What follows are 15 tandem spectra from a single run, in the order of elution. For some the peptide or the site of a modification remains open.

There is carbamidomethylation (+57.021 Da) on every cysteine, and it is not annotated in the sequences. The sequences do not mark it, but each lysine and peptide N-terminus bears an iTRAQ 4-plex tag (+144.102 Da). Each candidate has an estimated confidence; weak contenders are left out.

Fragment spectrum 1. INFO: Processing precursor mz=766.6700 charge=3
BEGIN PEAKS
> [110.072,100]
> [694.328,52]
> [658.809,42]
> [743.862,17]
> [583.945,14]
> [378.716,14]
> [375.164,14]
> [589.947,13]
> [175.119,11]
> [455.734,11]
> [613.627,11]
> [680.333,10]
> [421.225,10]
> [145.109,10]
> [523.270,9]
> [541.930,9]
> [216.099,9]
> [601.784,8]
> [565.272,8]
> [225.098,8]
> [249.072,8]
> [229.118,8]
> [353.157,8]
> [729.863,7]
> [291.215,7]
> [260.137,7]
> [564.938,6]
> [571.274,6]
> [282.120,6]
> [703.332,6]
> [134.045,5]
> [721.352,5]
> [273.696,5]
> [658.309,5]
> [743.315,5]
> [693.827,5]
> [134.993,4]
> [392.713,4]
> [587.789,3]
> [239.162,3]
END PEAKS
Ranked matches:
1) DDKHGS[Phospho]YENAVHSGALDD (firm, 98%)
Modifications: phosphorylation on S6
Mass error: +1.8 ppm
From protein: T-complex protein 1 subunit alpha (Tcp1, P11983)
Location: 539-556
Residues whose order the peaks leave open: K3-H4, S6-A10, V11-L16
Fragment ions:
134.045 → y1
249.072 → y2
260.137 → b1
375.164 → b2
392.713 → b4^2
421.225 → b5^2
743.315 → b10^2
455.734 → b6-98^2
601.784 → b8-98^2
658.809 → b9-98^2
694.328 → b10-98^2
743.862 → b11-98^2
216.099 → int SGA
225.098 → int HS
229.118 → int LD
282.120 → int HSG
353.157 → int HSGA
110.072 → imm H
145.109 → tag ion

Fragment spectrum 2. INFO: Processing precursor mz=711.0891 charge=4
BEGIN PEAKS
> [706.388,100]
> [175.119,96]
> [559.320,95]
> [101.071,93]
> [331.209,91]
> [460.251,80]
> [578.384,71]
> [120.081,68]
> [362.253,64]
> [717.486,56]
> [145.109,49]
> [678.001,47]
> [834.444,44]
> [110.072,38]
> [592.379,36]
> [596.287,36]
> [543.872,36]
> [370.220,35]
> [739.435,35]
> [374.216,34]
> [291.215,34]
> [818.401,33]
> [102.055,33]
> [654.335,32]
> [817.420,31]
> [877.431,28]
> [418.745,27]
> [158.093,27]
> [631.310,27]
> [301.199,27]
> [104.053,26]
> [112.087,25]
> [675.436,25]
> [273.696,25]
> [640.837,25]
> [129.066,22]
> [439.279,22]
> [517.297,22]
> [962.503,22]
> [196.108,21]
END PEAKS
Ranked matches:
1) AHQDTQRRTS[Phospho]MGGTQQQFVEGVR (tentative, 45%)
2) AHQDTQRRT[Phospho]SMGGTQQQFVEGVR (speculative, 20%)
3) AHQDT[Phospho]QRRTSMGGTQQQFVEGVR (speculative, 20%)
The fragments leave the site open.
From protein: Catenin beta-1 (Ctnnb1, Q02248)
Location: 543-565
Fragment ions (first sequence):
175.119 → y1
331.209 → y3
460.251 → y4
559.320 → y5
706.388 → y6
834.444 → y7
962.503 → y8
596.287 → b4
158.093 → y1-17
817.420 → y7-17
654.335 → b10-98^2
101.071 → imm Q
102.055 → imm E
104.053 → imm M
110.072 → imm H
112.087 → imm R-17
120.081 → imm F
145.109 → tag ion

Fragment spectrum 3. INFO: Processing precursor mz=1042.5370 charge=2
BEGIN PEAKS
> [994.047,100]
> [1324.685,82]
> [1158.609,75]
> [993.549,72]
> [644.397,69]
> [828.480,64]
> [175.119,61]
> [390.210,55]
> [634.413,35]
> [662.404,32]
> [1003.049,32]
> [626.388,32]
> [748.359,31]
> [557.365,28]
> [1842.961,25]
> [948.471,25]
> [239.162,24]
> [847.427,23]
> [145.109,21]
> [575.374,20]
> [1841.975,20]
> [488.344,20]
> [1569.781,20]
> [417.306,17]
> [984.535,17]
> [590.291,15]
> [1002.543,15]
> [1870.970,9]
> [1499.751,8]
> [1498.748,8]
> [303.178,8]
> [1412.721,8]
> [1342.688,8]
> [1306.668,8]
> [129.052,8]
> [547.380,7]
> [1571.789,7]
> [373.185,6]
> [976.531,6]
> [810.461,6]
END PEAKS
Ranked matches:
1) KASSPS[Phospho]PLTVGTAESQR (firm, 98%)
Modifications: phosphorylation on S6
Mass error: +1.9 ppm
From protein: mRNA-decapping enzyme 1A (Dcp1a, Q91YD3)
Location: 540-556
Residues whose order the peaks leave open: P5-S6, P7-L8, G11-T12, A13-E14
Fragment ions:
175.119 → y1
303.178 → y2
390.210 → y3
590.291 → y5
748.359 → y7
847.427 → y8
948.471 → y9
1158.609 → y11
417.306 → b1
488.344 → b2
575.374 → b3
662.404 → b4
373.185 → y3-17
1324.685 → y13-98
1498.748 → y15-98
1569.781 → y16-98
557.365 → b3-18
644.397 → b4-18
828.480 → b6-98
547.380 → a3
634.413 → a4
993.549 → parent-98^2
145.109 → tag ion
994.047 → parent-98^2 isotope
1499.751 → y15-98 isotope

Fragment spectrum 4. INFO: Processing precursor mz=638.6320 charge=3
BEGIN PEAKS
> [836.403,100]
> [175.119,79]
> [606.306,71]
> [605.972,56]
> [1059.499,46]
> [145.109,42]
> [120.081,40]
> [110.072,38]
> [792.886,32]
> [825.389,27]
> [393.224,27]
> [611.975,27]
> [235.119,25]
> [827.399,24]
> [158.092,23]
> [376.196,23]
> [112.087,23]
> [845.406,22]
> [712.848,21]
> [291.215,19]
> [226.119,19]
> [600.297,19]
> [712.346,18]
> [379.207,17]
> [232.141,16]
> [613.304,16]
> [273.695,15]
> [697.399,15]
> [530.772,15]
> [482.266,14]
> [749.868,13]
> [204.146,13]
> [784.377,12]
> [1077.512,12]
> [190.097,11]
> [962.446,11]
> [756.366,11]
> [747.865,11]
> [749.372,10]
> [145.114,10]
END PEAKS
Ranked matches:
1) SSGPQRPHS[Phospho]FSEAFR (firm, 99%)
Modifications: phosphorylation on S9
Mass error: +2.0 ppm
From protein: Serine/threonine-protein kinase MRCK gamma (Cdc42bpg, Q80UW5)
Location: 1473-1487
Residues whose order the peaks leave open: S2-G3, P4-R6, P7-S9, F10-E12, A13-F14
Fragment ions:
175.119 → y1
393.224 → y3
756.366 → y6
232.141 → b1
376.196 → b3
379.207 → b6^2
158.092 → y1-17
825.389 → y7-98
962.446 → y8-98
1059.499 → y9-98
749.372 → y13-98^2
792.886 → y14-98^2
530.772 → b9-98^2
712.346 → b12-98^2
747.865 → b13-98^2
204.146 → a1
605.972 → parent-98^3
226.119 → int PQ
235.119 → int PH
110.072 → imm H
112.087 → imm R-17
120.081 → imm F
145.109 → tag ion
606.306 → parent-98^3 isotope
712.848 → b12-98^2 isotope
749.868 → y13-98^2 isotope

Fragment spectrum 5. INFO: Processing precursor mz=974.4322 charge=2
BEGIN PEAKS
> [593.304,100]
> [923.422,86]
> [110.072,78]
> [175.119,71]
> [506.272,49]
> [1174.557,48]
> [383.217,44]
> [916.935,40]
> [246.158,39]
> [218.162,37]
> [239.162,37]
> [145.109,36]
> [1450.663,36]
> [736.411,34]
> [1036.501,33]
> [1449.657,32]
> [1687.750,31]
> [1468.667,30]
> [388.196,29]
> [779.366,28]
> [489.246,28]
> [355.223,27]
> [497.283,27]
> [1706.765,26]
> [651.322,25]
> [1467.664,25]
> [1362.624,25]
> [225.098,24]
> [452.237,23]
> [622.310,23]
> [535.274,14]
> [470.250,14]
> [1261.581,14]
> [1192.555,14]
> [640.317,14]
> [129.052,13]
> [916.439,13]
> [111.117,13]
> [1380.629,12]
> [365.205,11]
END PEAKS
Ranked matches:
1) THSTSSS[Phospho]IGSGESPFSR (tentative, 60%)
2) THSTSS[Phospho]SIGSGESPFSR (speculative, 30%)
3) THSTS[Phospho]SSIGSGESPFSR (speculative, 5%)
The fragments leave the site open.
From protein: Protein NDRG3 (Ndrg3, Q9QYF9)
Location: 329-345
Fragment ions (first sequence):
175.119 → y1
506.272 → y4
593.304 → y5
779.366 → y7
923.422 → y9
1036.501 → y10
246.158 → b1
383.217 → b2
470.250 → b3
489.246 → y4-17
1192.555 → y12-98
1380.629 → y14-98
1467.664 → y15-98
365.205 → b2-18
452.237 → b3-18
640.317 → b5-18
218.162 → a1
355.223 → a2
225.098 → int HS
110.072 → imm H
145.109 → tag ion
1468.667 → y15-98 isotope

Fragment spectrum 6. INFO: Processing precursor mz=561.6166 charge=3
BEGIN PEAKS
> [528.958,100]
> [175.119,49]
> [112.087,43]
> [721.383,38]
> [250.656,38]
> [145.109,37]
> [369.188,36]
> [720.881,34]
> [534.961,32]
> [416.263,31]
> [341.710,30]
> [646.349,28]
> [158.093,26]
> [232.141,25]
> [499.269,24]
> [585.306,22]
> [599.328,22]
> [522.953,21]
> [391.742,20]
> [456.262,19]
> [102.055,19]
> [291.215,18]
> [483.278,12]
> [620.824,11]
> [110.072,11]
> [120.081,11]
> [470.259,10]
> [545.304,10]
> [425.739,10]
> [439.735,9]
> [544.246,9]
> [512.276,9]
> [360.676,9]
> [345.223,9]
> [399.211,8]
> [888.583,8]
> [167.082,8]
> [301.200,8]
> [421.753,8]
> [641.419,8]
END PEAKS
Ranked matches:
1) AQRLS[Phospho]QETEALGR (firm, 99%)
Modifications: phosphorylation on S5
Mass error: +0.5 ppm
From protein: Nucleobindin-1 (Nucb1, Q02819)
Location: 364-376
Residues whose order the peaks leave open: A1-R3, L4-E7
Fragment ions:
175.119 → y1
232.141 → y2
345.223 → y3
416.263 → y4
545.304 → y5
646.349 → y6
250.656 → b3^2
158.093 → y1-17
483.278 → b3-17
341.710 → b5-98^2
470.259 → b7-98^2
585.306 → b9-98^2
620.824 → b10-98^2
528.958 → parent-98^3
102.055 → imm E
112.087 → imm R-17
145.109 → tag ion

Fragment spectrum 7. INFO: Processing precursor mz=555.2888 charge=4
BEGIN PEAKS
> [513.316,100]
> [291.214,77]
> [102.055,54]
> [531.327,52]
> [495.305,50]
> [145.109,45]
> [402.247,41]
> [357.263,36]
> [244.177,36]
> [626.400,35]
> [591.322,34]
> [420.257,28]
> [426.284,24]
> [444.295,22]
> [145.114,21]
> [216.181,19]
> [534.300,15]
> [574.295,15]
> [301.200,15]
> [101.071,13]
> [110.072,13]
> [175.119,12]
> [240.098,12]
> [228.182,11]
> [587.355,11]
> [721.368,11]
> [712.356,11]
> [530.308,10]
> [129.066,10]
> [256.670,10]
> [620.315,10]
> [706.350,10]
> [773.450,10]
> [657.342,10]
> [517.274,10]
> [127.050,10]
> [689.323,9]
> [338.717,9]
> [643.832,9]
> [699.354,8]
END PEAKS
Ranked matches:
1) VISSIEQKTS[Phospho]ADGNEK (fair, 65%)
2) VISSIEQKT[Phospho]SADGNEK (speculative, 35%)
The fragments leave the site open.
From protein: 14-3-3 protein gamma (Ywhag, P61982)
Location: 62-77
Fragment ions (first sequence):
291.214 → y1
420.257 → y2
534.300 → y3
591.322 → y4
706.350 → y5
244.177 → b1
357.263 → b2
444.295 → b3
531.327 → b4
773.450 → b6
587.355 → b8^2
721.368 → b10^2
402.247 → y2-18
517.274 → y3-17
574.295 → y4-17
689.323 → y5-17
426.284 → b3-18
513.316 → b4-18
626.400 → b5-18
216.181 → a1
530.308 → int EQK
101.071 → imm Q
102.055 → imm E
145.109 → tag ion

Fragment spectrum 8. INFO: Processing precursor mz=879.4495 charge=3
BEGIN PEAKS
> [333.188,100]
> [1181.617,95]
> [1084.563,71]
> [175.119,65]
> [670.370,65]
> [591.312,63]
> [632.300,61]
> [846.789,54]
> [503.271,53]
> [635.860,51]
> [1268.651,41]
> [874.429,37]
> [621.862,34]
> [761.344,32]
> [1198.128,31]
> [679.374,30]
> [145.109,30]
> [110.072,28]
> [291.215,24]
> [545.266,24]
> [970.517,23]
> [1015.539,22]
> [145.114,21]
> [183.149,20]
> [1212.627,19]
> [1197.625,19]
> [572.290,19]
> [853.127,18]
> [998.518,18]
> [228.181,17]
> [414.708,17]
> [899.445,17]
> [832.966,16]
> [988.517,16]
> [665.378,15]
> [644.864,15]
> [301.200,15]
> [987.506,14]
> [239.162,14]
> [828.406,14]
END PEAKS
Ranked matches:
1) RSDS[Phospho]QQAVKSPPLLESPDASR (good, 95%)
Modifications: phosphorylation on S4
Mass error: +2.1 ppm
From protein: Sorting nexin-17 (Snx17, Q8BVL3)
Location: 406-426
Residues whose order the peaks leave open: R1-D3, S4-K9, P17-D18, A19-S20
Fragment ions:
175.119 → y1
333.188 → y3
545.266 → y5
632.300 → y6
761.344 → y7
874.429 → y8
987.506 → y9
1084.563 → y10
1181.617 → y11
591.312 → y11^2
1268.651 → y12
503.271 → b3
572.290 → b4-98
828.406 → b6-98
414.708 → b6-98^2
899.445 → b7-98
998.518 → b8-98
635.860 → b9-98^2
679.374 → b10-98^2
832.966 → b13-98^2
846.789 → parent-98^3
145.109 → tag ion
988.517 → y9 isotope

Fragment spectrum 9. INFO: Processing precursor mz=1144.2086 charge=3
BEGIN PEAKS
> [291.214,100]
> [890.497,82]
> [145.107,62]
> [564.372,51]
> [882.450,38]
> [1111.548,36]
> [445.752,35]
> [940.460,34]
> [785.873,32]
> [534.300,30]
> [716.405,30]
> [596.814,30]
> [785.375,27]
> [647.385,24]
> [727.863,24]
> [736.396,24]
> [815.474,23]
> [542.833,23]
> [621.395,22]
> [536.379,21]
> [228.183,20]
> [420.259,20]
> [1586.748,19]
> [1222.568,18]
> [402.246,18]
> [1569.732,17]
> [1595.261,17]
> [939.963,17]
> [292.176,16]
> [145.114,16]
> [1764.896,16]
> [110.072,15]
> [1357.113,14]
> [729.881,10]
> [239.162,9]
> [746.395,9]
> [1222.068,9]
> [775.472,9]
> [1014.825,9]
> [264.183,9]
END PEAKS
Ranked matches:
1) FKGPGDTSNFDDYEEEEIRVS[Phospho]INEK (firm, 99%)
Modifications: phosphorylation on S21
Mass error: +1.8 ppm
From protein: cAMP-dependent protein kinase catalytic subunit alpha (Prkaca, P05132)
Location: 319-343
Residues whose order the peaks leave open: P4-G5, T7-N9, F10-D11, Y13-S21
Fragment ions:
291.214 → y1
420.259 → y2
534.300 → y3
647.385 → y4
292.176 → b1
564.372 → b2
621.395 → b3
775.472 → b5
890.497 → b6
445.752 → b6^2
596.814 → b9^2
727.863 → b11^2
1569.732 → b12
785.375 → b12^2
402.246 → y2-18
716.405 → y5-98
815.474 → y6-98
542.833 → y8-98^2
736.396 → y11-98^2
882.450 → y13-98^2
939.963 → y14-98^2
1222.068 → y19-98^2
264.183 → a1
536.379 → a2
1111.548 → parent-98^3
785.873 → b12^2 isotope
940.460 → y14-98^2 isotope
1222.568 → y19-98^2 isotope

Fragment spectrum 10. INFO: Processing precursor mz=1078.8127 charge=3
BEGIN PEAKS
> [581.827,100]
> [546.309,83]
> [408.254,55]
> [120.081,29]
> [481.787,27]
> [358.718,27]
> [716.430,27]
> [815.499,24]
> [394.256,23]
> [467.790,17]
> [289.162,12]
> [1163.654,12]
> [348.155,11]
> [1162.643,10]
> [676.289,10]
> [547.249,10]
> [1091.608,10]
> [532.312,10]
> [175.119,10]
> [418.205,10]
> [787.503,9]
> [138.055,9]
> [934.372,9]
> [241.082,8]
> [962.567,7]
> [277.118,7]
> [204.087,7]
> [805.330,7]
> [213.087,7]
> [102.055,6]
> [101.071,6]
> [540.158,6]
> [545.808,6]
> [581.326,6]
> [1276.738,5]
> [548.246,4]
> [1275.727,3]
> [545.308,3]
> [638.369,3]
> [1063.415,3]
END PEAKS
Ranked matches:
1) AKGGNVFEALIQDDS[Phospho]EEEEEEEENR (firm, 99%)
Modifications: phosphorylation on S15
Mass error: +1.0 ppm
From protein: ATP-binding cassette sub-family F member 1 (Abcf1, Q6P542)
Location: 124-148
Residues whose order the peaks leave open: A1-N5, I11-E17
Fragment ions:
175.119 → y1
289.162 → y2
418.205 → y3
547.249 → y4
676.289 → y5
805.330 → y6
934.372 → y7
1063.415 → y8
716.430 → b5
358.718 → b5^2
815.499 → b6
408.254 → b6^2
962.567 → b7
481.787 → b7^2
1091.608 → b8
546.309 → b8^2
1162.643 → b9
581.827 → b9^2
1275.727 → b10
638.369 → b10^2
787.503 → a6
277.118 → int FE
348.155 → int FEA
101.071 → imm Q
102.055 → imm E
120.081 → imm F
1163.654 → b9 isotope

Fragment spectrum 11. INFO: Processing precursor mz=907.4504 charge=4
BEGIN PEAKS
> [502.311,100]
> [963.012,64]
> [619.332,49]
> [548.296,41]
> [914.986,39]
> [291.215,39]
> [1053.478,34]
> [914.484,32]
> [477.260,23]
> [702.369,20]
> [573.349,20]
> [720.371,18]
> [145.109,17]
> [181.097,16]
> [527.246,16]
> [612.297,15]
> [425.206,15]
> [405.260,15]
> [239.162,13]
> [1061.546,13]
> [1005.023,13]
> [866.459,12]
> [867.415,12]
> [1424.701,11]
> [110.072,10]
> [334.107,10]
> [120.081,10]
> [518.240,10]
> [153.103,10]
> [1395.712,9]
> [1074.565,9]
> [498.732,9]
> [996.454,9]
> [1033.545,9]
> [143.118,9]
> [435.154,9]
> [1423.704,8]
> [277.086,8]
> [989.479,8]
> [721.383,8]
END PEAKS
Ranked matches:
1) FGQAATM[Oxidation]EGIGAIGGT[Phospho]PPAFNRPAPGAEFAPNK (good, 90%)
Modifications: oxidation on M7 and phosphorylation on T16
Mass error: +2.5 ppm
From protein: Non-POU domain-containing octamer-binding protein (Nono, Q99K48)
Location: 437-469
Residues whose order the peaks leave open: F1-Q3, T6-M7, I10-T16, P18-A24, P25-F29
Fragment ions:
291.215 → y1
405.260 → y2
502.311 → y3
573.349 → y4
1074.565 → y9
914.484 → y16^2
963.012 → y17^2
477.260 → b3
548.296 → b4
619.332 → b5
867.415 → b7
996.454 → b8
1053.478 → b9
1061.546 → y20-98^2
702.369 → b6-18
989.479 → b9-64
277.086 → int M[Oxidation]E
334.107 → int M[Oxidation]EG
435.154 → int TM[Oxidation]EG
120.081 → imm F
145.109 → tag ion
914.986 → y16^2 isotope

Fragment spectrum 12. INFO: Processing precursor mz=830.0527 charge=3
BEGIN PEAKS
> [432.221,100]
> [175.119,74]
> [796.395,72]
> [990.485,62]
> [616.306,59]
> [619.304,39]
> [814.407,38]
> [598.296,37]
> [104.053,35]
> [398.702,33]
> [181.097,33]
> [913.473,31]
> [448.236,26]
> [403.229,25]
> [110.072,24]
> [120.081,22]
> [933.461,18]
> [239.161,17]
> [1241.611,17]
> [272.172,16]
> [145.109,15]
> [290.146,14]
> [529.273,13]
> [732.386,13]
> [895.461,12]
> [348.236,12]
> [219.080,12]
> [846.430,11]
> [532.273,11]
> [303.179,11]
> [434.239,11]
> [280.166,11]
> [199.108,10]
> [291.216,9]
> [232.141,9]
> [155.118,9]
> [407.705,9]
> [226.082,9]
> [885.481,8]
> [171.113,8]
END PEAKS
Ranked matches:
1) SAEPSPTVMS[Phospho]SSLGSNLSELDR (speculative, 35%)
2) SAEPSPTVMSS[Phospho]SLGSNLSELDR (speculative, 35%)
3) SAEPSPTVMSSS[Phospho]LGSNLSELDR (speculative, 30%)
The fragments leave the site open.
From protein: Paxillin (Pxn, Q8VI36)
Location: 126-147
Fragment ions (first sequence):
175.119 → y1
290.146 → y2
403.229 → y3
532.273 → y4
619.304 → y5
732.386 → y6
846.430 → y7
933.461 → y8
990.485 → y9
232.141 → b1
303.179 → b2
432.221 → b3
529.273 → b4
616.306 → b5
814.407 → b7
913.473 → b8
598.296 → b5-18
796.395 → b7-18
895.461 → b8-18
885.481 → a8
171.113 → int LG
181.097 → int PT-18
199.108 → int PT
104.053 → imm M
145.109 → tag ion

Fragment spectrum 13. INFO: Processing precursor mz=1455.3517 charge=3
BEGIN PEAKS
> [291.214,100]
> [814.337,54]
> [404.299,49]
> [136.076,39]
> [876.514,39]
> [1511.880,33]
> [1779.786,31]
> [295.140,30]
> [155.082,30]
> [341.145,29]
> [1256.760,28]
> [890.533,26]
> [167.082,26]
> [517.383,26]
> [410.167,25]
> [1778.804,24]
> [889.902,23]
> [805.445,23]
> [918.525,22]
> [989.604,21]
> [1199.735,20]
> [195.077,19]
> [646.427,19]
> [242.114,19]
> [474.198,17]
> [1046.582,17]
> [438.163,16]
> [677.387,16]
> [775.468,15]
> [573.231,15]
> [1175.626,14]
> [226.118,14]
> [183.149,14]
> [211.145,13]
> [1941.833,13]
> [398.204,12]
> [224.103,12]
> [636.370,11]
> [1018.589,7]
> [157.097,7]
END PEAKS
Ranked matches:
1) RTFQQIQEEEDDDYPGSYS[Phospho]PQDPSAGPLLTEELIK (fair, 70%)
2) RTFQQIQEEEDDDYPGS[Phospho]YSPQDPSAGPLLTEELIK (speculative, 20%)
The fragments leave the site open.
From protein: Regulation of nuclear pre-mRNA domain-containing protein 1B (Rprd1b, Q9CSU0)
Location: 148-182
Fragment ions (first sequence):
291.214 → y1
404.299 → y2
517.383 → y3
646.427 → y4
775.468 → y5
876.514 → y6
989.604 → y7
1199.735 → y9
1256.760 → y10
1511.880 → y13
677.387 → b4
805.445 → b5
918.525 → b6
1046.582 → b7
1175.626 → b8
1778.804 → b13
889.902 → b13^2
890.533 → a6
1018.589 → a7
155.082 → int PG
183.149 → int PL-28
211.145 → int PL
224.103 → int PGS-18
226.118 → int PQ
242.114 → int PGS
341.145 → int PQD
136.076 → imm Y

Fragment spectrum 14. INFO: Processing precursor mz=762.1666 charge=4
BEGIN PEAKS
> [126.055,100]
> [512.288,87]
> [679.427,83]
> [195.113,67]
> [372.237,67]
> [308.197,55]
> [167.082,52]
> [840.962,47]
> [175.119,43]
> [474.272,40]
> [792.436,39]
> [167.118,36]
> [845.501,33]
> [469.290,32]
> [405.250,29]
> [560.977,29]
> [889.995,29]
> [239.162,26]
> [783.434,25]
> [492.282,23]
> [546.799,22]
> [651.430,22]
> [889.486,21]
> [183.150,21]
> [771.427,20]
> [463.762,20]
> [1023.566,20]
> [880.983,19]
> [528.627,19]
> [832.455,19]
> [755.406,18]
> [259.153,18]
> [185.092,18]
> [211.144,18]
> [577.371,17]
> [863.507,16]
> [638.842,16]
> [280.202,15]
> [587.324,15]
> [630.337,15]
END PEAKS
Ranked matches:
1) NLPPLPSLPPPPPPLPSS[Phospho]PPPTSVNRR (good, 95%)
Modifications: phosphorylation on S18
Mass error: +1.3 ppm
From protein: DENN domain-containing protein 2A (Dennd2a, Q8C4S8)
Location: 286-312
Residues whose order the peaks leave open: P4-L5, P6-S7, L8-S18, P20-R26
Fragment ions:
175.119 → y1
463.762 → y8^2
1023.566 → y9
512.288 → y9^2
259.153 → b1
372.237 → b2
469.290 → b3
679.427 → b5
863.507 → b7
546.799 → y10-98^2
638.842 → y12-98^2
792.436 → y15-98^2
840.962 → y16-98^2
889.486 → y17-98^2
845.501 → b7-18
651.430 → a5
167.082 → int PS-18
167.118 → int PP-28
183.150 → int LP-28
185.092 → int PS
195.113 → int PP
211.144 → int LP
308.197 → int LPP
405.250 → int PPLP
492.282 → int PPLPS
889.995 → y17-98^2 isotope

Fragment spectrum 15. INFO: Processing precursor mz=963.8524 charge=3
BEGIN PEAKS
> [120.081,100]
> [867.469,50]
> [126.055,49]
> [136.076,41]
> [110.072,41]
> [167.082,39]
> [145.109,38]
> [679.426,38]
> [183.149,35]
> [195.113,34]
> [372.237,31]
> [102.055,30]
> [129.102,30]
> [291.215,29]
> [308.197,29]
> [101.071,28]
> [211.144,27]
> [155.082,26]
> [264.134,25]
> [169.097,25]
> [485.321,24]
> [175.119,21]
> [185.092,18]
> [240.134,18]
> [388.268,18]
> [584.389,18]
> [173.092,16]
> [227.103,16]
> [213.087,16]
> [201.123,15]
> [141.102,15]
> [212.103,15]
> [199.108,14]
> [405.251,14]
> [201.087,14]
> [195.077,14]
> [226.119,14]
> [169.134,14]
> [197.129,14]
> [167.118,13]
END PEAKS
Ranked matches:
1) NLPPLPS[Phospho]LPPPPPPLPSSPPPTSVNR (speculative, 35%)
2) NLPPLPSLPPPPPPLPSS[Phospho]PPPTSVNR (speculative, 15%)
3) NLPPLPSLPPPPPPLPS[Phospho]SPPPTSVNR (speculative, 5%)
The fragments leave the site open.
Fragment ions (first sequence):
175.119 → y1
867.469 → y8
372.237 → b2
679.426 → b5
145.109 → tag ion

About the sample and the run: Sampled organism(s): Mus musculus. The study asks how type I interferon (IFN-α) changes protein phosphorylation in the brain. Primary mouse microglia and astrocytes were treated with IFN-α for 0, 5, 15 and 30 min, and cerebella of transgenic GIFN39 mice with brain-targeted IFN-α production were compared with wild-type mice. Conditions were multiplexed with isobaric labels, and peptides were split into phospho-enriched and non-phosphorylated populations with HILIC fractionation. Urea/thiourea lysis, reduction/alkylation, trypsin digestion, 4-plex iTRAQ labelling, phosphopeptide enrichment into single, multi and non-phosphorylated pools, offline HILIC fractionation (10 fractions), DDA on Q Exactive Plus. Experimental condition: material: primary astrocytes; extract: singly phosphorylated peptides; fraction: 2. The digest was prepared with trypsin.